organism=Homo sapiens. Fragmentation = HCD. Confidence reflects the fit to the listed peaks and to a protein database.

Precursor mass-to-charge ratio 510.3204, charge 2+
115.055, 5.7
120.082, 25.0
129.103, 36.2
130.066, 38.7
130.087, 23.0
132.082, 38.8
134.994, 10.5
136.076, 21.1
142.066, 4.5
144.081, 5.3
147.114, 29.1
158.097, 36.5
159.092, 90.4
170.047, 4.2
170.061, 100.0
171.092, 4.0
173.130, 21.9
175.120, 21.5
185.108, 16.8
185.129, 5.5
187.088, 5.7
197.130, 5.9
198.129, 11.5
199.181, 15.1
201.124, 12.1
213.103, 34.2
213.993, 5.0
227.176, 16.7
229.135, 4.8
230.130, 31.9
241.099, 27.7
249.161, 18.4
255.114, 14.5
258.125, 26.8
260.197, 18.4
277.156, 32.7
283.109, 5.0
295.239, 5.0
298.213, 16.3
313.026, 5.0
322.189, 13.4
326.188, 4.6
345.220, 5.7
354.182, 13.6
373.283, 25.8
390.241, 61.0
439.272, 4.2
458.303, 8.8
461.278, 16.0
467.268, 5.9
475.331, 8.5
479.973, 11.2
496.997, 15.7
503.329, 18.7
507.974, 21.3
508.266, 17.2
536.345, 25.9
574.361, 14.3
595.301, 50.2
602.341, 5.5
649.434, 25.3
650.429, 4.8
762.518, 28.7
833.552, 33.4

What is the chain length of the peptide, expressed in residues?
Peptide length = 8 residues.

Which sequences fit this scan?
WALLYLLK - confident, 99%

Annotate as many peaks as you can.
immonium W (159.092), int LLY (390.241), y1-H2O (129.103), y7 (833.552), a2 (230.130), y1 (147.114), y6 (762.518), b2 (258.125), y4 (536.345), y3 (373.283), y5 (649.434), y1-NH3 (130.087), immonium Y (136.076), int LLYL (503.329), y2 (260.197), int ALL (298.213), int ALLY (461.278)

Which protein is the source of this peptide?
7-alpha-hydroxycholest-4-en-3-one 12-alpha-hydroxylase (CYP8B1, Q9UNU6), residues 293 to 300.

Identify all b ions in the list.
b2.